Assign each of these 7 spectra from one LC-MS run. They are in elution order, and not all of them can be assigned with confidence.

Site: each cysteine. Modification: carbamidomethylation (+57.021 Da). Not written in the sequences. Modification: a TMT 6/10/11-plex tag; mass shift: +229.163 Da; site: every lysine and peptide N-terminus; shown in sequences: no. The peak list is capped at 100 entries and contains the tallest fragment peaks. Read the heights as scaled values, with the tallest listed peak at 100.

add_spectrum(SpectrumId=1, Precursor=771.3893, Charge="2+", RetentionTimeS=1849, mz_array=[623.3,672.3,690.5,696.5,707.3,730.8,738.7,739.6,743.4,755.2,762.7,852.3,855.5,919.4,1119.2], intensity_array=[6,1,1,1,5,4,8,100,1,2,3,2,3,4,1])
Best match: EM(+15.99)AINDCSK
Chance of being right: 90%
Annotation:
623.3,y3
672.3,b4-H2O
738.7,y4
762.7,prec-H2O^2
852.3,y5
919.4,b6

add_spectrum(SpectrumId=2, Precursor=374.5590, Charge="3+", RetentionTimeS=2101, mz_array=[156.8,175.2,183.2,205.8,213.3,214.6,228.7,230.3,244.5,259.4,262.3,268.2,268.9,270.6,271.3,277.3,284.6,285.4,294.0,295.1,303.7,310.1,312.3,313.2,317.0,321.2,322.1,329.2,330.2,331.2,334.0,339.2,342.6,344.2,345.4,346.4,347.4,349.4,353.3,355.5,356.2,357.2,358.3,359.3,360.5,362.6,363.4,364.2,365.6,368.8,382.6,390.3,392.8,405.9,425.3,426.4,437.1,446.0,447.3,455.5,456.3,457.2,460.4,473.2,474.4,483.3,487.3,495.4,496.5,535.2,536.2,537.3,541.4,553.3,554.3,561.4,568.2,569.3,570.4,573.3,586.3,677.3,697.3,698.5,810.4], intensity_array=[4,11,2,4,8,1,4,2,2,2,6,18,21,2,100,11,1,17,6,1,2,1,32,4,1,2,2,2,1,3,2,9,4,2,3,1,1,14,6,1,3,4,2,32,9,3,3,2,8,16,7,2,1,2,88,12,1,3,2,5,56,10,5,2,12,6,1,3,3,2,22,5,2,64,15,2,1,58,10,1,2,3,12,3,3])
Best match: EPIQLHR
Chance of being right: 99%
Annotation:
175.2,y1
213.3,y3^2
277.3,y4^2
285.4,b3^2
312.3,y2
349.4,b4^2
359.3,b1
368.8,prec-H2O^3
425.3,y3
426.4,y3 13C
456.3,b2
457.2,b2 13C
474.4,b6^2
553.3,y4
554.3,y4 13C
569.3,b3
570.4,b3 13C
697.3,b4
698.5,b4 13C

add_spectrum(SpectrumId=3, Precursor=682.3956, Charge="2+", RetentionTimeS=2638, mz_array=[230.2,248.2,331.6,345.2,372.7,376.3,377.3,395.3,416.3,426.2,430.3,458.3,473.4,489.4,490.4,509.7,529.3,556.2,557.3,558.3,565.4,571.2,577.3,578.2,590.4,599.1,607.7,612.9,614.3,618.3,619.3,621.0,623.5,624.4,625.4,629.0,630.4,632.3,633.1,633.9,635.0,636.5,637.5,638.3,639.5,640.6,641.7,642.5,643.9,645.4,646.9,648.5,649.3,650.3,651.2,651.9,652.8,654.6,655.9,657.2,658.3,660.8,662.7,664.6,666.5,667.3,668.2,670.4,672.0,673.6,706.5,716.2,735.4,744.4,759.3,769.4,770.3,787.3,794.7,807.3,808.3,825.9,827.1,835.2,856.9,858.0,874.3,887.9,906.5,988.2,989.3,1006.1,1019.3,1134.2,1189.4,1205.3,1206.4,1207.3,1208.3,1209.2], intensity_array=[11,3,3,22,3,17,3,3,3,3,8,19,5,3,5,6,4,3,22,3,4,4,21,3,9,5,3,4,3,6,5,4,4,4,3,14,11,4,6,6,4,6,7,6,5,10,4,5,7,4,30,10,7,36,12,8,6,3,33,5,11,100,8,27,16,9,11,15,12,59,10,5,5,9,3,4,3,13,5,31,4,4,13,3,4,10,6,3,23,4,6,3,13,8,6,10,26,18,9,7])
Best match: DIVTESNK
Chance of being right: 99%
Annotation:
345.2,b1
376.3,y1
377.3,y1 13C
430.3,a2
458.3,b2
490.4,y2
529.3,a3
557.3,b3
558.3,b3 13C
577.3,y3
578.2,y3 13C
658.3,b4
673.6,prec-H2O^2
706.5,y4
769.4,b5-H2O
787.3,b5
807.3,y5
808.3,y5 13C
874.3,b6
906.5,y6
1019.3,y7

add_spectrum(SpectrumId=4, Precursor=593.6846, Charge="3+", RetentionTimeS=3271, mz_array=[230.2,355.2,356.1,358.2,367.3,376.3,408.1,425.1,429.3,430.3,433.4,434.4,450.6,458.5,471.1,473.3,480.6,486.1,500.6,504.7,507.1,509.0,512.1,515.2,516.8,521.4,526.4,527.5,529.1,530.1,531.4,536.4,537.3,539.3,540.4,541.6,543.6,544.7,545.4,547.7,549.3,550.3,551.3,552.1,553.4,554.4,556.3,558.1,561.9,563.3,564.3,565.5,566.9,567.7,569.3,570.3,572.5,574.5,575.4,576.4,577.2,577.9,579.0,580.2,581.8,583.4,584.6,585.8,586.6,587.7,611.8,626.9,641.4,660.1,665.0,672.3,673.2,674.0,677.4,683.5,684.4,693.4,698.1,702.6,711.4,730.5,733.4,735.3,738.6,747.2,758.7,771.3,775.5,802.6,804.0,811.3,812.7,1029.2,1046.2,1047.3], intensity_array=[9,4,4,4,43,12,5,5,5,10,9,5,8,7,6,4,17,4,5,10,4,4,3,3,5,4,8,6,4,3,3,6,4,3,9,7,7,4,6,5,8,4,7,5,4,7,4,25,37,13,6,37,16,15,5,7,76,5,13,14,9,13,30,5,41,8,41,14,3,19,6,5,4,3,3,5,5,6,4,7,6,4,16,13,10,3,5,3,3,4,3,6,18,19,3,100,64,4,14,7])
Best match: GASLNVCDKK
Chance of being right: 90%
Annotation:
367.3,y2^2
376.3,y1
504.7,y4^2
558.1,b4
587.7,prec-H2O^3
672.3,b5
711.4,y8^2
733.4,y2
771.3,b6
1046.2,b8
1047.3,b8 13C

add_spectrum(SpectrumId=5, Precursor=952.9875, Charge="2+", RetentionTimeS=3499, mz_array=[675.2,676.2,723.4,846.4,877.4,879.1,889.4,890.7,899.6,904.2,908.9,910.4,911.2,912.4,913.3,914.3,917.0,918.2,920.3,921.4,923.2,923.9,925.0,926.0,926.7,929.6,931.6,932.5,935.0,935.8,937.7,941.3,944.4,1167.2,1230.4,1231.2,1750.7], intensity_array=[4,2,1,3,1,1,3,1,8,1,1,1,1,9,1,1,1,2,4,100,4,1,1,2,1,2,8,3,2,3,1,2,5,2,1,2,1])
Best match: TQTDYENSLTM(+15.99)K
Chance of being right: 60%
Annotation:
675.2,b4
676.2,b4 13C
920.3,y6-H2O
921.4,y6-NH3

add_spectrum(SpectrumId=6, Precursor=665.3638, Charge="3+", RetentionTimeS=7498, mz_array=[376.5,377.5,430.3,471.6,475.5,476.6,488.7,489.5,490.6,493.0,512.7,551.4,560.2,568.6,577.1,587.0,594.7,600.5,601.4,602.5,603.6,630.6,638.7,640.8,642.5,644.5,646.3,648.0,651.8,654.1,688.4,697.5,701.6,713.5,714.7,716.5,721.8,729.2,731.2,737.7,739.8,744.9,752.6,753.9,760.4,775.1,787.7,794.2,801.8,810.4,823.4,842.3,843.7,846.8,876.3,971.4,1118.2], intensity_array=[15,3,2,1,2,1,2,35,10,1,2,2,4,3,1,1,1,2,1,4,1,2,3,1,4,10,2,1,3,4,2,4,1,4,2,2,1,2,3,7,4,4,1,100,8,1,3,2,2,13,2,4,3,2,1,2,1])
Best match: AVAEIEEM(+15.99)CNILK
Chance of being right: 99%
Annotation:
376.5,y1
377.5,y1 13C
489.5,y2
490.6,y2 13C
600.5,b4
601.4,b4 13C
602.5,y3
603.6,y3 13C
713.5,b5
753.9,b11^2
971.4,b7

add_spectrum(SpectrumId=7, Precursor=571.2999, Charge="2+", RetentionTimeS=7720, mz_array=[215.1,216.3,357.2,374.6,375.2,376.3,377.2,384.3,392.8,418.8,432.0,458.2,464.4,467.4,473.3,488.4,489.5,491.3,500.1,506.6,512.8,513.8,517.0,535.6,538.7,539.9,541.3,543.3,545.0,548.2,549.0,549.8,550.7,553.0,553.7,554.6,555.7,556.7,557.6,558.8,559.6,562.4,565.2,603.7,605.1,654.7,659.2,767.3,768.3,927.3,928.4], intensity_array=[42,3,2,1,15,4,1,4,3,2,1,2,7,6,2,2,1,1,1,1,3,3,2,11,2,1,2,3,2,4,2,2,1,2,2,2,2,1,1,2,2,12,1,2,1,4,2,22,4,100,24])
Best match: NFYLCPV
Chance of being right: 95%
Annotation:
215.1,y2
375.2,y3
376.3,y3 13C
488.4,y4
562.4,prec-H2O^2
767.3,b4
768.3,b4 13C
927.3,b5
928.4,b5 13C

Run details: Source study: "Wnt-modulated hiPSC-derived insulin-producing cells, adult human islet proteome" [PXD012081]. The sample comes from Homo sapiens. The study tests whether modulating Wnt signalling (WNT3A, WNT4, WNT5A, WNT5B, WNT5A plus WNT5B, or the tankyrase inhibitor G007-LK) helps hiPSC-derived stage 7 insulin-producing cells mature toward adult human islets. Cells from three hiPSC lines at stages S6, S7 day 7, S7 day 14 and Wnt-modulated S7 cells, together with pooled adult human islets, were compared by TMT 11-plex global proteomics. Each LC-MS run is one basic-pH fraction of a multiplexed pool, so each run holds all conditions. Proteolytic enzyme: trypsin. Which instrument and fragmentation? Orbitrap Fusion and CID. Low-resolution MS/MS; allow 0.5 m/z on fragment masses.